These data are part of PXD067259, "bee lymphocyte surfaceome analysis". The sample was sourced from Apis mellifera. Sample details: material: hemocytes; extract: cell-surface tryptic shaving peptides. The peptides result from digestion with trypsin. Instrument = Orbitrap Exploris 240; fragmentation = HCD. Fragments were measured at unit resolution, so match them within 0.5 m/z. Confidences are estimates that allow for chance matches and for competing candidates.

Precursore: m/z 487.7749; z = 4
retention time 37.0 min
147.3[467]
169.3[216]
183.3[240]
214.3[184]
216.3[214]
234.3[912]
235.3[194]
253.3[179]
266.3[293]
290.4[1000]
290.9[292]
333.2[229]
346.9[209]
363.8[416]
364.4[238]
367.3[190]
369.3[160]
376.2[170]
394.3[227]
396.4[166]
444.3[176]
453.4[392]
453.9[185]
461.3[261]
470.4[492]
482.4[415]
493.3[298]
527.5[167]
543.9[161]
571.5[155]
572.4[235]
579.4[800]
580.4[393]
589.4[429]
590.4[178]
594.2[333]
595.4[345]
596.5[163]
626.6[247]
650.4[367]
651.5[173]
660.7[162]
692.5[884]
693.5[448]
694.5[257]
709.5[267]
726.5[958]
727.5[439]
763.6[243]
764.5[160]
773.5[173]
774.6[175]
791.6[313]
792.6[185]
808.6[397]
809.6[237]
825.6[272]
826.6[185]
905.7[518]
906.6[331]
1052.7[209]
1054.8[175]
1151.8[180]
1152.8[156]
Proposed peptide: APIRPDIVNFVHQQVSK
Conf.: secure
Mods: none | Precursor mass error: +0.8 ppm | Order not fixed by the main ion series: I3-D6, N9-F10
Fragment annotation: 147.3 y1, 169.3 b2, 234.3 y2, 333.2 y3, 363.8 y6^2, 444.3 y4-NH3, 461.3 y4, 543.9 y9^2, 571.5 y5-H2O, 572.4 y5-NH3 or b15^3, 589.4 y5, 590.4 y5+i, 594.2 y15^3, 626.6 y16^3, 650.4 b6, 651.5 b6+i, 709.5 y6-NH3, 726.5 y6, 727.5 y6+i, 763.6 b7, 808.6 b14^2, 825.6 y7, 826.6 y7+i